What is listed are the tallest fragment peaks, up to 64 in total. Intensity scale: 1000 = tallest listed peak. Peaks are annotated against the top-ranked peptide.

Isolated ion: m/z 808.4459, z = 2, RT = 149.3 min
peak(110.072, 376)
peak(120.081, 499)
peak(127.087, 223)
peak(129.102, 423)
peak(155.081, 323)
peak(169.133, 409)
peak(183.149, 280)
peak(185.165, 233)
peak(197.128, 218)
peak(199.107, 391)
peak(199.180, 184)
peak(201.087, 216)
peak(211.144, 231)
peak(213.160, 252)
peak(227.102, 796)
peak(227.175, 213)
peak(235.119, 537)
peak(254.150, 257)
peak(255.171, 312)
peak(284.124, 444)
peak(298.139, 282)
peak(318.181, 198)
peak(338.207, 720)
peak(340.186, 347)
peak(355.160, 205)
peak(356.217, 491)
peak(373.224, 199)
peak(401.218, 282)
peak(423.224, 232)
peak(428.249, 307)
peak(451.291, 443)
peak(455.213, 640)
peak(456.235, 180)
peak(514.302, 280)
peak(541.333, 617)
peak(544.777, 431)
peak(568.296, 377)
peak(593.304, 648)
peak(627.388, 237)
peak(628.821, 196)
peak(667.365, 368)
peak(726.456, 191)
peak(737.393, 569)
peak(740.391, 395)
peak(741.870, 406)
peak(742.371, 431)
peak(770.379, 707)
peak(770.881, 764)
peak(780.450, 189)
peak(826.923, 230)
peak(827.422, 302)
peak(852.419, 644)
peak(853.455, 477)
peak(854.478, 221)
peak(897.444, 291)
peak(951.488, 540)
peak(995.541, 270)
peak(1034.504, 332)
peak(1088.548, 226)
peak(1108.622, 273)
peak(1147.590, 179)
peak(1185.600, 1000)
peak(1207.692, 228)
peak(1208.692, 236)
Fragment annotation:
m/z 897.444: y7
m/z 1034.504: y8
m/z 1147.590: y9
m/z 255.171: b2
m/z 356.217: b3
m/z 129.102: y1-H2O
m/z 338.207: b3-H2O
m/z 451.291: b4-H2O
m/z 227.175: a2
m/z 110.072: Imm-H
m/z 120.081: Imm-F
Proposed peptide: (+27.99)-LLTIIHFINDNFK (prob. 35%)
Observed mass: 1614.877 Da

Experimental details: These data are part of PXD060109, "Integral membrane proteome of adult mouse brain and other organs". This sample is of Mus musculus origin. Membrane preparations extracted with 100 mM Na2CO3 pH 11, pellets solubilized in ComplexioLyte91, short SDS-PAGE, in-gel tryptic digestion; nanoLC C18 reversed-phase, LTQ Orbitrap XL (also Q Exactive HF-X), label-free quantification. Recorded for this sample: genotype: wild type; material: lung; extract: integral membrane fraction (carbonate-extracted); time: adult. Digestion: trypsin.